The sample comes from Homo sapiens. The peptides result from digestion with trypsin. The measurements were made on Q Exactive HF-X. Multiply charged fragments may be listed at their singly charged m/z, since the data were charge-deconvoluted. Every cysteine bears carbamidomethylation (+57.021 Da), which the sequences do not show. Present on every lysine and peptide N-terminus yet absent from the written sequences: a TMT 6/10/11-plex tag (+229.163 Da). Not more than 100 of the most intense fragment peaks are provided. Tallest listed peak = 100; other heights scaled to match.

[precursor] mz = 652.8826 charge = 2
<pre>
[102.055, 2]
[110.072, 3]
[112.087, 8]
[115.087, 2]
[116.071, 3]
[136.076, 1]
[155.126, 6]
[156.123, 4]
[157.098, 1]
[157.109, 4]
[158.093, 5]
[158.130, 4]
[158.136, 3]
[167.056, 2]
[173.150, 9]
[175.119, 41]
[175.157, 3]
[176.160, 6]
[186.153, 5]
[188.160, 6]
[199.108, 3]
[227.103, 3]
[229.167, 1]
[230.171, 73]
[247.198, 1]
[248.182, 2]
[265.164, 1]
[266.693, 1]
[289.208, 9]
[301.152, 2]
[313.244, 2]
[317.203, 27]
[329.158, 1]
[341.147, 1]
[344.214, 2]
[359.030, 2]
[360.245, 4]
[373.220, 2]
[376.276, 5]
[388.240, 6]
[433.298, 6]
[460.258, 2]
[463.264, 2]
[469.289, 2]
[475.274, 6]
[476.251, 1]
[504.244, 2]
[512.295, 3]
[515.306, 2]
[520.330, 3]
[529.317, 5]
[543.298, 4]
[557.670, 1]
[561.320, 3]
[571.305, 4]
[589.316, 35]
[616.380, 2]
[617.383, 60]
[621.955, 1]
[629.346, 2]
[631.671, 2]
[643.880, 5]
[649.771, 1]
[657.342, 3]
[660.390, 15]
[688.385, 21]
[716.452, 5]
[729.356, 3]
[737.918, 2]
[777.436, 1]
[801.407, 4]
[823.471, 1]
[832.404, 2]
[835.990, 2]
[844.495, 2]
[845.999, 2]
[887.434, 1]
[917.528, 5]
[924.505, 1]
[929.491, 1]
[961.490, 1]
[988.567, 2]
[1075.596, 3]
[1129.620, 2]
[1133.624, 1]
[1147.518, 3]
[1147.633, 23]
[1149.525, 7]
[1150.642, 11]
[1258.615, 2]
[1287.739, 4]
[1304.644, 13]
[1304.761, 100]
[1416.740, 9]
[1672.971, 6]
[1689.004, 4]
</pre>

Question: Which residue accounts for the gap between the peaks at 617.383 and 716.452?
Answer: A residue mass of 99.068, that of valine (V), matches the observed gap of 99.069.

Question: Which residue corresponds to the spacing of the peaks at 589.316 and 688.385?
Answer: That is a gap of 99.069, so it matches valine (V) (residue mass 99.068).

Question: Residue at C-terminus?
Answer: Lysine (K)

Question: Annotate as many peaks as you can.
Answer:
mz,ion
376.28,y1
433.30,y2
520.33,y3
617.38,y4
716.45,y5
917.53,y7
988.57,y8
317.20,b1
388.24,b2
475.27,b3
589.32,b4
688.39,b5
929.49,b8
571.31,b4-H2O
289.21,a1
360.25,a2
561.32,a4
660.39,a5
643.88,precursor-H2O 2+
1304.76,precursor
301.15,internal SNV
230.17,whole tag

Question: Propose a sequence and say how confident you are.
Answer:
1. SASNVPSGK (confidence 0.99)

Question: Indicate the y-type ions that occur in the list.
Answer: y1, y2, y3, y4, y5, y7 and y8.

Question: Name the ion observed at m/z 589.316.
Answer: Identity of m/z 589.316: b4 - the first 4 residues (SASN), charge 1+.

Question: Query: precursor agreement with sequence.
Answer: Compared with the calculated m/z (652.8824), the error amounts to +0.4 ppm.